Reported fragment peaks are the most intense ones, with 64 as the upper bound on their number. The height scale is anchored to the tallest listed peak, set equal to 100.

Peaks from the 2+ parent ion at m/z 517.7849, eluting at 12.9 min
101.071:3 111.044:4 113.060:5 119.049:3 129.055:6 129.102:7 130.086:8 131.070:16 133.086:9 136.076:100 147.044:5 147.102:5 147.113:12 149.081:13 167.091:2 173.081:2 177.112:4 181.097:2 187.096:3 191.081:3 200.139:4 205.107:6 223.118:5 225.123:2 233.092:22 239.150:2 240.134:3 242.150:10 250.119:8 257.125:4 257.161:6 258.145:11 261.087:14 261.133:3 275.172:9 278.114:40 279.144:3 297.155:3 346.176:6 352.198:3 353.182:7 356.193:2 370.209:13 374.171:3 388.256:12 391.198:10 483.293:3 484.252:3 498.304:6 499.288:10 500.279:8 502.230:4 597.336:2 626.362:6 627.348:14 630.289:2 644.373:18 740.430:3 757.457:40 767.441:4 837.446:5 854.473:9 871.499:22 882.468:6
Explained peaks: 101.07 is immonium Q | 129.10 is y1-H2O | 130.09 is y1-NH3 | 136.08 is immonium Y | 147.11 is y1 | 242.15 is LQ internal | 250.12 is a2 | 257.13 is QQ internal | 257.16 is y2-H2O | 258.15 is y2-NH3 | 261.09 is b2-NH3 | 275.17 is y2 | 278.11 is b2 | 356.19 is NLQ internal | 370.21 is LQQ internal | 374.17 is b3-NH3 | 388.26 is y3 | 391.20 is b3 | 483.29 is LQQL internal | 484.25 is NLQQ internal | 498.30 is y4-H2O | 499.29 is y4-NH3 | 502.23 is b4-NH3 | 627.35 is y5-NH3 | 630.29 is b5-NH3 | 644.37 is y5 | 740.43 is y6-NH3 | 757.46 is y6 | 854.47 is y7-NH3 | 871.50 is y7
Call: YNLQQLQK (99%)
Calculated mass: 1033.5556 Da; Mass error: -0.4 ppm; Cleavages seen: 6 of 7; Neutral mass: 1033.555 Da

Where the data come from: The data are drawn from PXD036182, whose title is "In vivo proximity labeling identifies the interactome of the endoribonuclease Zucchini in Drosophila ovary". Source species: Drosophila melanogaster. Recorded for this sample: material: ovary; extract: streptavidin-enriched biotinylated peptides. Digestion was done with trypsin. Run on Orbitrap Eclipse, fragmented with HCD.